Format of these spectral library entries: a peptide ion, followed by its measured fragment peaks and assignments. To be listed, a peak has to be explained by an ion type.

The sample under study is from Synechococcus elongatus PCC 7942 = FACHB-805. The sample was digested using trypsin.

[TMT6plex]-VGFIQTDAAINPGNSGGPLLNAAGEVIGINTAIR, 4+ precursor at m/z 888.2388
120.081 28 imm F
155.082 18 internal-PG
158.093 15 y1-NH3
175.119 65 y1
183.149 22 internal-PL-CO
187.072 19 internal-DA
211.144 16 internal-PL
212.103 22 internal-NP
217.082 16 internal-TD
228.135 20 internal-IN
230.171 92 cleaved tag
269.125 22 internal-NPG
288.119 17 internal-TDA
329.239 23 b1
533.329 73 b3
574.331 24 y5
646.413 78 b4
687.416 20 y6
744.437 100 y7
774.472 46 b5
857.521 81 y8
956.589 34 y9
990.547 44 b7
1019.067 31 y21^2
1061.585 41 b8
1132.621 76 b9
1142.655 48 y11
1213.691 28 y12
1214.695 30 y12 13C
1245.707 31 b10
1284.728 14 y13
1285.732 18 y13 13C
1359.749 29 b11
1360.750 31 b11 13C
1398.773 18 y14
1399.776 23 y14 13C
Confidence: firm

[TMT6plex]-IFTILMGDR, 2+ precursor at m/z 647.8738
112.087 9 imm R-NH3
120.081 25 imm F
158.093 17 y1-NH3
175.119 68 y1
230.170 100 cleaved tag
273.120 5 y2-NH3
315.259 19 a1
330.140 8 y3-NH3
343.255 25 b1
461.182 4 y4-NH3
478.209 4 y4
490.322 11 b2
591.293 5 y5
591.371 25 b3
676.459 4 a4
686.446 4 b4-H2O
704.377 5 y6
704.454 14 b4
805.428 4 y7
817.540 9 b5
952.493 22 y8
Confidence: firm

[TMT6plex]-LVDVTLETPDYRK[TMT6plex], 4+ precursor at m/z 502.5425
136.076 28 imm Y
230.170 77 cleaved tag
315.259 8 a1
343.254 25 b1
348.224 58 y3^2
376.276 27 y1
442.324 13 b2
445.751 9 y5-NH3^2
454.263 10 y5^2
504.788 20 y6^2
557.350 100 b3
560.303 13 y7-H2O^2
569.309 28 y7^2
625.850 20 y8^2
656.418 20 b4
676.373 8 y9^2
739.455 14 b5-H2O
757.466 12 b5
793.443 6 y4-NH3
890.492 5 y5-NH3
Confidence: firm

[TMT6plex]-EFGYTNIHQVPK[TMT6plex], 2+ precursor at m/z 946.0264
110.072 15 imm H
230.170 29 cleaved tag
266.125 8 internal-HQ
331.218 9 a1
359.212 18 b1
376.275 15 y1
473.329 100 y2
493.253 6 internal-NIHQ
572.396 12 y3
726.366 9 b4
837.513 16 y5
941.453 36 b6
1054.540 29 b7
1191.600 14 b8
1319.659 16 b9
1418.723 13 b10
Confidence: firm